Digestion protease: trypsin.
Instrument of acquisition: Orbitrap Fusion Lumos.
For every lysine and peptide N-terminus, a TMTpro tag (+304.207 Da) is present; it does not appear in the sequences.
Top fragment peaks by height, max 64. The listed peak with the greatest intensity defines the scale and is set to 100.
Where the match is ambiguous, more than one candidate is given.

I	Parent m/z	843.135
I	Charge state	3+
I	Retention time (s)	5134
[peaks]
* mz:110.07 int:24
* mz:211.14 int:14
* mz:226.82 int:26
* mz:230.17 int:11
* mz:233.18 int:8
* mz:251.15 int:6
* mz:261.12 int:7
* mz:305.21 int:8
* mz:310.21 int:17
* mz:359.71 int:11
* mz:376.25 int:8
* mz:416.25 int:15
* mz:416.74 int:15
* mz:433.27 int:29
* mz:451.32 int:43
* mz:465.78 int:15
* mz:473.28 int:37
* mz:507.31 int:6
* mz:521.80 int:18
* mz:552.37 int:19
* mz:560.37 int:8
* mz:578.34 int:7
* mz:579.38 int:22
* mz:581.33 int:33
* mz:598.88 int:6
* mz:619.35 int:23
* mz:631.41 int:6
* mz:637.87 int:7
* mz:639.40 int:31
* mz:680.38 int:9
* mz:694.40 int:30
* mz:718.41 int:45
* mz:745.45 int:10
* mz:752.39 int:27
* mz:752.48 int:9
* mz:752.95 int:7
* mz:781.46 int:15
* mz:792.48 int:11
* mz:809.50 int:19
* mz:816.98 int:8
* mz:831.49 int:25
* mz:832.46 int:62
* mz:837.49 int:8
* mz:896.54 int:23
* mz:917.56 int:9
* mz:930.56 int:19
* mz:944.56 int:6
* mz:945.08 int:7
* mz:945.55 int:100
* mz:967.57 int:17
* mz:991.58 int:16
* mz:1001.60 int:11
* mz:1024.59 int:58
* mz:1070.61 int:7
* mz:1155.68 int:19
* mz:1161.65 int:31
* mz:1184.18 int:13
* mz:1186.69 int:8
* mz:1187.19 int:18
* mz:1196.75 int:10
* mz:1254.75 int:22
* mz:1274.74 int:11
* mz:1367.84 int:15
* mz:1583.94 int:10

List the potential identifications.
AVQDLVASLM(ox)TSPSIN(deam)GAK [firm, 99%]

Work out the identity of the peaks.
451.32 = y1, 579.38 = y3, 694.40 = y4, 991.58 = y7, 376.25 = b1, 831.49 = b5, 930.56 = b6, 1001.60 = b7, 581.33 = y9-H2O^2, 1070.61 = b8-H2O, 305.21 = tag ion